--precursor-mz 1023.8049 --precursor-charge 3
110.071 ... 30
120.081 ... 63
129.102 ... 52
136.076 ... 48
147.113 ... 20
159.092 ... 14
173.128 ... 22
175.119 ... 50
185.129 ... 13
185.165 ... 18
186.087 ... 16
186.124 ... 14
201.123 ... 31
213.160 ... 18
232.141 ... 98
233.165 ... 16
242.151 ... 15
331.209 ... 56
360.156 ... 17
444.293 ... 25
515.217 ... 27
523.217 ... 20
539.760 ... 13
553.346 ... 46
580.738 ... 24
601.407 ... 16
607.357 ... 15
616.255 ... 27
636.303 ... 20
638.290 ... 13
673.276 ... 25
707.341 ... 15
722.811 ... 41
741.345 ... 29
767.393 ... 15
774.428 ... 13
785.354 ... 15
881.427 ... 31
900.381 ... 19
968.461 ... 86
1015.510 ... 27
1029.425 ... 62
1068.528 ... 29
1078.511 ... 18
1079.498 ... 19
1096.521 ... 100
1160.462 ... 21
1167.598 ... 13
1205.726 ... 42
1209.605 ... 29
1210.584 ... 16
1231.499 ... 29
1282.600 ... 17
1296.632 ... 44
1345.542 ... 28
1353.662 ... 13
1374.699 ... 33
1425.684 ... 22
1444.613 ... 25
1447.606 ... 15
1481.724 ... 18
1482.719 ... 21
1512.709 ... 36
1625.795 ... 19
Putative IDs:
1. AAGHSVDFDEMANVLSESIQSNC[+57.0215]YIVGR, probability 99%
Molecular formula: C129H201N37O46S2
Monoisotopic mass: 3068.3968 Da
Precursor mass error: -1.3 ppm
Bond coverage: 21 of 27
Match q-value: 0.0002
Observed mass: 3068.393 Da
Order taken from the database: A1-D7
Ion assignments: {"110.07": "H immonium", "120.08": "F immonium", "136.08": "Y immonium", "173.13": "internal LS-CO", "175.12": "y_1", "185.17": "internal VL-CO", "186.09": "internal AN", "201.12": "internal LS", "213.16": "internal VL", "232.14": "y_2", "242.15": "internal IQ", "331.21": "y_3", "444.29": "y_4", "515.22": "b_10++", "539.76": "y_9-H2O++", "580.74": "b_11++", "607.36": "y_5", "616.26": "b_12++", "638.29": "b_7", "673.28": "b_13++", "722.81": "b_14++", "767.39": "y_6", "785.35": "b_8", "881.43": "y_7", "900.38": "b_9", "968.46": "y_8", "1029.43": "b_10", "1078.51": "y_9-H2O", "1079.50": "y_9-NH3", "1096.52": "y_9", "1160.46": "b_11", "1209.61": "y_10", "1231.50": "b_12", "1296.63": "y_11", "1345.54": "b_13", "1425.68": "y_12", "1444.61": "b_14", "1512.71": "y_13", "1625.80": "y_14"}

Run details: Digest: trypsin. Acquisition: HCD on Orbitrap Exploris 480.